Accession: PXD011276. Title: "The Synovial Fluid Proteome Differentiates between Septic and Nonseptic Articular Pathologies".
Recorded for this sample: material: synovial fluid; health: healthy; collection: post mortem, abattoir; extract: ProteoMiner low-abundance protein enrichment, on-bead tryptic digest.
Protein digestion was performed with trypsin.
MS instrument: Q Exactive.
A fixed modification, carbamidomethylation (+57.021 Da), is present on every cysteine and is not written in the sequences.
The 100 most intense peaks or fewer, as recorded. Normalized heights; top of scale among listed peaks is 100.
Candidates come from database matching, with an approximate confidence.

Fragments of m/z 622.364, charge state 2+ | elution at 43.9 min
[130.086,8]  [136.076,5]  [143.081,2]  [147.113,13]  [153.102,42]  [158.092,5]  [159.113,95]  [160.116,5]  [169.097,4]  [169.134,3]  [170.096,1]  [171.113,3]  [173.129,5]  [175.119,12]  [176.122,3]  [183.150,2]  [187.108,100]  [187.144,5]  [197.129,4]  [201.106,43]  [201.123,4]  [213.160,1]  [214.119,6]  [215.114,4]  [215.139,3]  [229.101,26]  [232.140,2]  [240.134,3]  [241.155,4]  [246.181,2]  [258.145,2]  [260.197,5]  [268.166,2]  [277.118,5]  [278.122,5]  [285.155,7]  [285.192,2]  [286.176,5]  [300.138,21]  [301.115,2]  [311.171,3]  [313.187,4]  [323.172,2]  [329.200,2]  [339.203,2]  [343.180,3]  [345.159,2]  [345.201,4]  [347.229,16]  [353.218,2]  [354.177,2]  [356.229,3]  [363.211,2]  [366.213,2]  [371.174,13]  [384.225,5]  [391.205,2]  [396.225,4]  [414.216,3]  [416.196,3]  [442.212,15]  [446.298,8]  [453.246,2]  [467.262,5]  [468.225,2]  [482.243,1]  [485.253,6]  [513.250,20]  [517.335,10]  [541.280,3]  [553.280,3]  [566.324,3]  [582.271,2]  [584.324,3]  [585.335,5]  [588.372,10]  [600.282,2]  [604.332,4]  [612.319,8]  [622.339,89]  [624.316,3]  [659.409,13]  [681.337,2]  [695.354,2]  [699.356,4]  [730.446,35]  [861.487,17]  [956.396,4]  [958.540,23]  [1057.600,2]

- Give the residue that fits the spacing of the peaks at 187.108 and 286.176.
  gap=99.068; residue=valine (V); residue mass=99.068

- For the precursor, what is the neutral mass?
  Neutral mass: 1242.713 Da; formula: (m/z − 1.00728) × 2.

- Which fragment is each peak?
  147.113 = y1, 260.197 = y2, 347.229 = y3, 604.332 = y5, 187.108 = b2, 286.176 = b3, 130.086 = y1-NH3, 169.097 = b2-H2O, 268.166 = b3-H2O, 159.113 = a2, 160.116 = a2 M+1

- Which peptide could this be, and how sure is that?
  VSVLLGAQESLK
Match probability: 0.90

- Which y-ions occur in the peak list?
  y1, y2, y3 and y5.

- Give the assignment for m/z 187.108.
  The signal at m/z 187.108 is annotated b2: the first 2 residues (VS), charge 1+.